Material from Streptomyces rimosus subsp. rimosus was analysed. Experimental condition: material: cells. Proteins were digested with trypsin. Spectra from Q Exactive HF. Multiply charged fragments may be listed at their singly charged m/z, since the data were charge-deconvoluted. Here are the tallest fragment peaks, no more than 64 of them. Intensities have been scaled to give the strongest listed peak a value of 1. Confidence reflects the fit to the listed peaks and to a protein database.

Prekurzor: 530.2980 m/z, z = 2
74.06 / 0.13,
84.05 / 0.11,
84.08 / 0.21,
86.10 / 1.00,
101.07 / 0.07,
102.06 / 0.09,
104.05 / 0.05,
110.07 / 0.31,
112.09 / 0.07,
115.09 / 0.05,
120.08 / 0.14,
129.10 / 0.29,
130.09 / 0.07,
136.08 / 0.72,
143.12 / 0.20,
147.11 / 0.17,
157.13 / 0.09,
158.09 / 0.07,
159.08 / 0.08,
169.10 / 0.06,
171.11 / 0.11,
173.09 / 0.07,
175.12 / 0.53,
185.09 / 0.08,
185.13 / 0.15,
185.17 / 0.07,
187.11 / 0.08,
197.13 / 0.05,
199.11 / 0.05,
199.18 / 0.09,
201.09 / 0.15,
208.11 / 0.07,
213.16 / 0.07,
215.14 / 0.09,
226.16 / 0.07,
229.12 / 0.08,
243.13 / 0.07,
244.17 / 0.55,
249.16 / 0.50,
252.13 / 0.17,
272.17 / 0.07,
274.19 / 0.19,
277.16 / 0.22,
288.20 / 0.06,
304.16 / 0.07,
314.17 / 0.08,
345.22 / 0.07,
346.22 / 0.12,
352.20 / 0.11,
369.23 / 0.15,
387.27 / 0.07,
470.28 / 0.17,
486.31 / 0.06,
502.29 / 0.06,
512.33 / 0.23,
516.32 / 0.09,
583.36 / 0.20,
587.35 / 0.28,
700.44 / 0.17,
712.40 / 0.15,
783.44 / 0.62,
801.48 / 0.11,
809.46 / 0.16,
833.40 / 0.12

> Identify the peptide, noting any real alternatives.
{"YLAELTPPR": 0.90}

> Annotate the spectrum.
74.06 [imm. T]; 84.05 [imm. E-H2O]; 86.10 [imm. L/I]; 102.06 [imm. E]; 112.09 [imm. R-NH3]; 136.08 [imm. Y]; 157.13 [internal LA-CO]; 158.09 [y1-NH3]; 171.11 [internal TP-CO]; 173.09 [internal AE-CO]; 175.12 [y1]; 185.13 [internal LA]; 197.13 [internal LT-H2O]; 199.11 [internal TP]; 201.09 [internal AE]; 215.14 [internal LT]; 243.13 [internal EL]; 249.16 [a2]; 272.17 [y2]; 277.16 [b2]; 314.17 [internal LAE]; 352.20 [y3-NH3]; 369.23 [y3]; 470.28 [y4]; 583.36 [y5]; 712.40 [y6]; 783.44 [y7]